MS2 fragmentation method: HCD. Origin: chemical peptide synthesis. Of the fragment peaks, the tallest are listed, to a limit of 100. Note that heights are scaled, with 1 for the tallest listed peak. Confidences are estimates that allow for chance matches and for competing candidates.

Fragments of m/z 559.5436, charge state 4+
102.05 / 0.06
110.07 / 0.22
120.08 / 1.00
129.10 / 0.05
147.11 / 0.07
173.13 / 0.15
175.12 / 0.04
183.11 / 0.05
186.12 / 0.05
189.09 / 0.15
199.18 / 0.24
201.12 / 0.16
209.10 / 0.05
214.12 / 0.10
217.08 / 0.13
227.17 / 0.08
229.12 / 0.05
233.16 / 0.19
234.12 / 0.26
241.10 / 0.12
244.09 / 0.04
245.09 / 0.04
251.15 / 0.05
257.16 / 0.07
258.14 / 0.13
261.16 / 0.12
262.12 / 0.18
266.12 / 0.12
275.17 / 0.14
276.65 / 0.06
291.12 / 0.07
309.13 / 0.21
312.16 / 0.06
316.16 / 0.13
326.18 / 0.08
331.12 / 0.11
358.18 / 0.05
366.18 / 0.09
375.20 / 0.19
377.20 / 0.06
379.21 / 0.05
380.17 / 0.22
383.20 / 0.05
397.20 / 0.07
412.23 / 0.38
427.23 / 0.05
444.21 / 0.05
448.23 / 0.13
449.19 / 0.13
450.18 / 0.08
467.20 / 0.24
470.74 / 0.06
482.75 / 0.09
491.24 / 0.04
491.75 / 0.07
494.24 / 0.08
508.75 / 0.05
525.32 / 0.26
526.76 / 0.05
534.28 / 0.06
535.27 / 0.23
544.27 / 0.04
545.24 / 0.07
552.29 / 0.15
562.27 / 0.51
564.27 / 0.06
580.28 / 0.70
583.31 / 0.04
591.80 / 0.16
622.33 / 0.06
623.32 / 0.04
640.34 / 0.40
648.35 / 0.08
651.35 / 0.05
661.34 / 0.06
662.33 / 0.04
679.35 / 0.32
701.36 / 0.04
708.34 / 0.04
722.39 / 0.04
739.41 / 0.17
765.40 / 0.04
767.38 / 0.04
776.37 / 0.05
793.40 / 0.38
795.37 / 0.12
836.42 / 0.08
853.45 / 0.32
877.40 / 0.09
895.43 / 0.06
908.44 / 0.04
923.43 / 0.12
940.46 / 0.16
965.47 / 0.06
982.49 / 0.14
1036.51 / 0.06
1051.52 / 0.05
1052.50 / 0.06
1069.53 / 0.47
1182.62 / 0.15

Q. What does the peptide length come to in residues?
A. 20 residues in total.

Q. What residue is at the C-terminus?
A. Lysine, written K.

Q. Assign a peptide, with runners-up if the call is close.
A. NGHASLVNFLLSENVDLHQK
Match probability: 99%
Other contenders: none found

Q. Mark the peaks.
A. {"102.05": "imm. E", "110.07": "imm. H", "120.08": "imm. F", "129.10": "y1-H2O", "147.11": "y1", "173.13": "internal-SL-CO", "183.11": "internal-SL-H2O", "199.18": "internal-LL-CO", "201.12": "internal-SL", "209.10": "internal-HA", "214.12": "y5+++", "227.17": "internal-LL", "229.12": "internal-DL", "233.16": "internal-FL-CO", "234.12": "internal-NF-CO", "244.09": "internal-EN", "251.15": "internal-LH", "257.16": "y2-H2O", "258.14": "y2-NH3", "261.16": "internal-FL", "262.12": "internal-NF", "266.12": "internal-HQ", "275.17": "y2", "291.12": "b3-H2O", "309.13": "b3", "331.12": "internal-SEN", "366.18": "internal-DLH", "375.20": "internal-NFL", "379.21": "internal-LHQ", "380.17": "b4", "397.20": "b8++", "412.23": "y3", "427.23": "y7++", "444.21": "internal-LSEN", "449.19": "b5-H2O", "467.20": "b5", "470.74": "b9++", "482.75": "y8-H2O++", "491.75": "y8++", "494.24": "internal-DLHQ", "525.32": "y4", "535.27": "y9++", "552.29": "a6", "562.27": "b6-H2O", "580.28": "b6", "591.80": "y10++", "622.33": "y5-H2O", "623.32": "y5-NH3", "640.34": "y5", "648.35": "y11++", "651.35": "a7", "661.34": "b7-H2O", "679.35": "b7", "722.39": "y6-NH3", "739.41": "y6", "765.40": "a8", "776.37": "b8-NH3", "793.40": "b8", "836.42": "y7-NH3", "853.45": "y7", "923.43": "b9-NH3", "940.46": "b9", "965.47": "y8-NH3", "982.49": "y8", "1036.51": "b10-NH3", "1051.52": "y9-H2O", "1052.50": "y9-NH3", "1069.53": "y9", "1182.62": "y10"}

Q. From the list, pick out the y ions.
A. y1, y2, y3, y4, y5, y6, y7, y8, y9, y10 and y11.